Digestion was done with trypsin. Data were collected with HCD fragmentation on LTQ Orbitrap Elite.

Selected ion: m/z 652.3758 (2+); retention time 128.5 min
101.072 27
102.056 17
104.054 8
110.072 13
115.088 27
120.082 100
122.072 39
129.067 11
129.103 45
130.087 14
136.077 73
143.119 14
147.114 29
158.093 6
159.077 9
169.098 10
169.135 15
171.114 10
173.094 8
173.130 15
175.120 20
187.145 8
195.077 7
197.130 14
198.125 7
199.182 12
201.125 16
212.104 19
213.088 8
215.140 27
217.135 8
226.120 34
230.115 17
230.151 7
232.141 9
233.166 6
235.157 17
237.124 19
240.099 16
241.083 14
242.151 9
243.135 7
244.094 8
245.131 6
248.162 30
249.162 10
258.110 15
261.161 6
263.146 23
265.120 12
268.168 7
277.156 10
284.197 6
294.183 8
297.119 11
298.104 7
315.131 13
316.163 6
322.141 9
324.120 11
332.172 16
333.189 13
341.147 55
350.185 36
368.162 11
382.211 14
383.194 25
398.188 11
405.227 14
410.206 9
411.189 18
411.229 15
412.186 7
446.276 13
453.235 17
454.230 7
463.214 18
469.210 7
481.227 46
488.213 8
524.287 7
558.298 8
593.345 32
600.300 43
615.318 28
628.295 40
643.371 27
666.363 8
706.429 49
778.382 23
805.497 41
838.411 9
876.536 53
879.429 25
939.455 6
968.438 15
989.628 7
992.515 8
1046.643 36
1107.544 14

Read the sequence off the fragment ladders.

At charge 2+, a precursor m/z of 652.3758 gives a neutral mass of 1302.737 Da.

y-ion series, C-terminus onward, starting at 19.018 (water plus a proton):
y1 175.120: +156.102 = R
y2 232.141: +57.021 = G
y3 333.189: +101.048 = T
y4 446.276: +113.087 = L/I
y5 593.345: +147.069 = F
y6 706.429: +113.084 = L/I
y7 805.497: +99.068 = V
y8 876.536: +71.039 = A
y9 989.628: +113.092 = L/I
y10 1046.643: +57.015 = G
Between the last y ion and the whole peptide (MH+): 257.10 = possibly A + W, or C(+57.02) + P, or E + Q (order not shown)

b ladder as read from the N-terminus, with a proton (1.007) as the base:
b2 258.110: +257.103 = possibly A + W, or C(+57.02) + P, or E + Q (order not shown)
b3 315.131: +57.021 = G

These steps get as far as <257.103>GLAVLFLTGR, leaving the gaps open. Each L may be isoleucine.

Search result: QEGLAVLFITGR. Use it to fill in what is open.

Gap 257.103 -> QE (257.101)
The whole peptide comes to 1302.730 Da, against 1302.737 measured.

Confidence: 99%
Peak identities: immonium F (120.082), y8 (876.536), y6 (706.429), y7 (805.497), y10 (1046.643), y5 (593.345), p-H2O 2+ (643.371), a1 (101.072), y1 (175.120), b4-NH3 (411.189), a2 (230.115), immonium E (102.056), b2-H2O (240.099), b2 (258.110), b2-NH3 (241.083), b3 (315.131), y4 (446.276), y3 (333.189), b3-H2O (297.119), b4-H2O (410.206), y2 (232.141), internal GLA (242.151), b3-NH3 (298.104), y9 (989.628), y1-NH3 (158.093), y3-NH3 (316.163), internal LAV (284.197)